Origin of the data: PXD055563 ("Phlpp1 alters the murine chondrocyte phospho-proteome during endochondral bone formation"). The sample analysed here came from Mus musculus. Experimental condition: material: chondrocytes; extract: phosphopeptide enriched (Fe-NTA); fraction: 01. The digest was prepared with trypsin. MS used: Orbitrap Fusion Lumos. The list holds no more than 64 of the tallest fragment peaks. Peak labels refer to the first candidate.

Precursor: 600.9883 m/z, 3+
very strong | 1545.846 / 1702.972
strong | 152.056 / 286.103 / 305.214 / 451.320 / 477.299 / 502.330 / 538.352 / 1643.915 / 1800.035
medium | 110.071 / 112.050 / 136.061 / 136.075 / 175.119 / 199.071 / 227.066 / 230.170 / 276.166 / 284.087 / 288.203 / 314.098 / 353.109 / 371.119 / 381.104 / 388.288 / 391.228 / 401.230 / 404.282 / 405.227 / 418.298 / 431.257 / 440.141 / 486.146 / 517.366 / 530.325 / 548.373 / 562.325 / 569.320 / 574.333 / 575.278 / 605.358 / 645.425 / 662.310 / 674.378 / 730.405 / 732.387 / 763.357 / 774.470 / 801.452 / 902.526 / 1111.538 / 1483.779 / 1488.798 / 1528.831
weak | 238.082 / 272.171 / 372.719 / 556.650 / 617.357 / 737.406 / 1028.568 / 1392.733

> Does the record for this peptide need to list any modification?
Yes. Modification list: a TMTpro tag on the N-terminus, phosphorylation on S7 and a TMTpro tag on K10.

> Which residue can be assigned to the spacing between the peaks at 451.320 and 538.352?
For a gap of 87.032, the match is serine (S), with residue mass 87.032.

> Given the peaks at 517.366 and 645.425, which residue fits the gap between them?
They sit 128.059 apart, and that matches glutamine (Q) (residue mass 128.059).

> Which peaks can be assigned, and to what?
* 451.32 = y1
* 305.21 = whole tag
* 538.35 = y2
* 418.30 = b1
* 517.37 = b2
* 110.07 = imm H
* 645.43 = b3
* 801.45 = y5-H3PO4
* 774.47 = b4
* 401.23 = y5-H3PO4^2
* 902.53 = b5
* 1028.57 = b7-H3PO4
* 372.72 = y4-H3PO4^2

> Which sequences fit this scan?
(tmtpro)-LVQEQGS(ph)HSK(tmtpro)
Estimated confidence: 0.99

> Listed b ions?
b1, b2, b3, b4 and b5.

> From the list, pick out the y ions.
y1 and y2.